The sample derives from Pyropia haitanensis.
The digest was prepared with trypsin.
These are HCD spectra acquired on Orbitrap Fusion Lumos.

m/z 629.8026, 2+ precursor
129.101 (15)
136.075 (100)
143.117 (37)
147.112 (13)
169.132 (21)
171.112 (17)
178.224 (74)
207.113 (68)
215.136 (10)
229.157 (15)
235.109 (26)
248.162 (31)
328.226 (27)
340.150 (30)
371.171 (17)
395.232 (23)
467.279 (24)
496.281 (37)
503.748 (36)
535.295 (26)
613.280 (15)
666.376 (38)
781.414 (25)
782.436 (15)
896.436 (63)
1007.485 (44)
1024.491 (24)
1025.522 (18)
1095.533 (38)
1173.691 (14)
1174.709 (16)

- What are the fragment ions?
  - 129.101: y1-H2O
- 136.075: Imm-Y
- 143.117: internal-GL-CO
- 147.112: y1
- 171.112: internal-GL
- 207.113: a2
- 235.109: b2
- 248.162: y2
- 395.232: y3
- 496.281: y4
- 503.748: y9-H2O++
- 666.376: y6
- 781.414: y7
- 896.436: y8
- 1007.485: y9-NH3
- 1024.491: y9
- 1095.533: y10

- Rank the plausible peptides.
  YAQDN(deam)GLTFTK
Assignment confidence: very strong, 99%

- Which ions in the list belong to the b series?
  b2.

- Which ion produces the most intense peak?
  m/z: 136.075 | Ion: Imm-Y | Description: the immonium ion of tyrosine

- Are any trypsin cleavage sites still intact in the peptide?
  Missed sites: 0.